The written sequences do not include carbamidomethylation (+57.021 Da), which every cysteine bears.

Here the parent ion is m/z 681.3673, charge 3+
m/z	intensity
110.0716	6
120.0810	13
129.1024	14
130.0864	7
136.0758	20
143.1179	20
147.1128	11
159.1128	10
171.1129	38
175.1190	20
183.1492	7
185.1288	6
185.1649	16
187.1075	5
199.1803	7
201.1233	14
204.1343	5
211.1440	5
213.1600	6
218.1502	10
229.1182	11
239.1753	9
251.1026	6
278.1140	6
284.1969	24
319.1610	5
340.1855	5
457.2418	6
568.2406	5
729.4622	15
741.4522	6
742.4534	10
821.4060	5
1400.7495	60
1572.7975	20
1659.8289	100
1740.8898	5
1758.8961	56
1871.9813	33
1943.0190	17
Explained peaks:
mz,ion
175.1190,y1
729.4622,y7
1400.7495,y13
1572.7975,y15
1659.8289,y16
1758.8961,y17
1871.9813,y18
1943.0190,y19
171.1129,b2
284.1969,b3
821.4060,y16-H2O(2+)
1740.8898,y17-H2O
143.1179,a2
159.1128,VS-CO internal
185.1288,AL internal
185.1649,LV-CO internal
187.1075,VS internal
213.1600,LV internal
Best candidate: VALVSGDVGRDEDSALALVR
Chance of being right: 0.90
Error: -0.2 ppm | Bond coverage: 8 of 19 | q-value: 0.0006 | Stretches of unproven order: G6-D7, V8-D13, S14-V19

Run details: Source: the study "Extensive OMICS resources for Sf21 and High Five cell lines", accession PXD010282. The study covers Spodoptera frugiperda and Trichoplusia ni. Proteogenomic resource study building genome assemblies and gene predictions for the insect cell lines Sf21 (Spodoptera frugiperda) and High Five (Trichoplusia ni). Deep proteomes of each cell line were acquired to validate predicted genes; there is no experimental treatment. Sample details: strain: Sf21; material: cells; extract: tryptic peptides, high pH reversed-phase prefractionated; method: MaxQuant Andromeda peak list, HCD FTMS. Proteins were cut into peptides with trypsin. Charge deconvolution was applied to those fragments whose charge was readable.